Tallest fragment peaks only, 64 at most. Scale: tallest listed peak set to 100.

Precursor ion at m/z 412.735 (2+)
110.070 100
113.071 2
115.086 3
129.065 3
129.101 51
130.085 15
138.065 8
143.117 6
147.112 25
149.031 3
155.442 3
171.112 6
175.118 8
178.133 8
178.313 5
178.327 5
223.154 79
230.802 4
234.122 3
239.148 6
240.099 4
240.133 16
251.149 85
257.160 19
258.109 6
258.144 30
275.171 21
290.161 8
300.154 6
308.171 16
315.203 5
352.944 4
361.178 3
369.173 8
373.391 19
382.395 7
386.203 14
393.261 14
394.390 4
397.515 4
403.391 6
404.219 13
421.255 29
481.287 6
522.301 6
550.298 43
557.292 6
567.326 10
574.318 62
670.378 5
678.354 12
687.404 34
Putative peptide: HLGIEQK
Match probability: 99%
Alternatives: none close
PTMs: none | Formula: C36H61N11O11 | Theoretical neutral mass: 823.4552 Da | Intensity explained: 81% | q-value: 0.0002 | Measured neutral mass: 823.455 Da | Order not fixed by the main ion series: none
Explained peaks: [(110.070, "imm H"), (129.101, "y1-H2O"), (130.085, "y1-NH3"), (143.117, "internal LG-CO"), (147.112, "y1"), (171.112, "internal LG"), (223.154, "a2"), (240.099, "internal EQ-H2O"), (251.149, "b2"), (257.160, "y2-H2O"), (258.109, "internal EQ"), (258.144, "y2-NH3"), (275.171, "y2"), (290.161, "b3-H2O"), (300.154, "internal GIE"), (308.171, "b3"), (386.203, "y3-H2O"), (393.261, "a4"), (421.255, "b4"), (522.301, "a5"), (550.298, "b5"), (557.292, "y5-NH3"), (574.318, "y5"), (670.378, "y6-NH3"), (678.354, "b6"), (687.404, "y6")]

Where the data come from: Species listed for the study: Yarrowia lipolytica and Rhodotorula toruloides. The sample: strain: IFO0880; material: cells; method: label-free data-dependent acquisition, Orbitrap Fusion Lumos. The enzyme used for digestion was trypsin. The technique used to fragment the peptides was HCD.